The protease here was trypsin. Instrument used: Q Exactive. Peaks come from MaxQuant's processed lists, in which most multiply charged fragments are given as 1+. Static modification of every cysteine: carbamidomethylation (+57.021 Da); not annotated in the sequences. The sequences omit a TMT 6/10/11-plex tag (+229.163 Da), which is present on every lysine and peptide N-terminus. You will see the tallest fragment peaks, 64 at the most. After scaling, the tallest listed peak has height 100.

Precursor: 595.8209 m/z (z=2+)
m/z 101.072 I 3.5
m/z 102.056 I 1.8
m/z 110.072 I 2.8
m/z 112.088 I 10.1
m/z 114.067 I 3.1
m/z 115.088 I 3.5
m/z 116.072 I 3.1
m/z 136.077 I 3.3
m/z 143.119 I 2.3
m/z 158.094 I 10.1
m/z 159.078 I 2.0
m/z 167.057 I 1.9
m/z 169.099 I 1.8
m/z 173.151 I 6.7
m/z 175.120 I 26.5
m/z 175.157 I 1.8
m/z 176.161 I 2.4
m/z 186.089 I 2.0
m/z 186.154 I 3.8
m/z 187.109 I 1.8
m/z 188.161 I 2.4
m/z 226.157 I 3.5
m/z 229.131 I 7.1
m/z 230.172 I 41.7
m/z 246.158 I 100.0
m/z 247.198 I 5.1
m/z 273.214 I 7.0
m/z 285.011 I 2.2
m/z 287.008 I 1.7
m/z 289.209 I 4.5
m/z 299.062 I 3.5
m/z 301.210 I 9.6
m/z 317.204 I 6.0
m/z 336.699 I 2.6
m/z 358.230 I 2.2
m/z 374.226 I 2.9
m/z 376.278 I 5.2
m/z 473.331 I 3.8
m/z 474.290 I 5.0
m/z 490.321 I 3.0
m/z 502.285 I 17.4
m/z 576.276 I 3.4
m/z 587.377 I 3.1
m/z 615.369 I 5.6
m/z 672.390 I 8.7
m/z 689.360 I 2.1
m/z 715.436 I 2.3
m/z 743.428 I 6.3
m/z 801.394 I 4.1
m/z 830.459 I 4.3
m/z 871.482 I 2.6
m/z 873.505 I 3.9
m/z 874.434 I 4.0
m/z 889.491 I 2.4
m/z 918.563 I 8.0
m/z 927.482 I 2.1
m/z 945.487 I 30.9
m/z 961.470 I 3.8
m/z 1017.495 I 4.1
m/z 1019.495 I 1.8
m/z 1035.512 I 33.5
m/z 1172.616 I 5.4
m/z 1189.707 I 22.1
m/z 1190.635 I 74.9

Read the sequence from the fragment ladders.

With a charge of 2+, the precursor at m/z 595.8209 amounts to 1189.627 Da as a neutral molecule.

Series: y; read from: C-terminus; start: water plus a proton (19.018):
y1 175.120: +156.102 = R
y2 246.158: +71.038 = A
y? 576.276: +330.118 = residues left unassigned
y? 689.360: +113.084 = L/I
y? 874.434: +185.074 = a gap that could be A + N, or G + Q
Final y -> MH+: 316.20 = S with the terminal +229.16

b series, N-terminal end first, starting from the mass of a proton (1.007):
b1 317.204: +316.197 = S with the terminal +229.16
b2 374.226: +57.022 = G
b3 502.285: +128.059 = Q
b4 615.369: +113.084 = L/I
b5 672.390: +57.021 = G
b6 743.428: +71.038 = A
b7 830.459: +87.031 = S
b8 945.487: +115.028 = D
Delta mass, final b ion to full peptide (MH+ minus water): 227.14 = a gap that could be A + R, or L/I + N, or Q + V

Result: SGQLGASDAR, 1189.625 Da (calculated). The ladders do not distinguish L from I.

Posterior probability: 0.99
Peaks accounted for:
mz,ion
101.07,imm(Q)
112.09,imm(R-17)
158.09,y1-17
159.08,internal AS
175.12,y1
186.09,internal GQ
229.13,y2-17
230.17,whole tag
246.16,y2
289.21,a1
317.20,b1
374.23,b2
474.29,a3
502.29,b3
576.28,y6
587.38,a4
615.37,b4
672.39,b5
689.36,y7
715.44,a6
743.43,b6
830.46,b7
874.43,y9
927.48,b8-18
945.49,b8
1190.64,p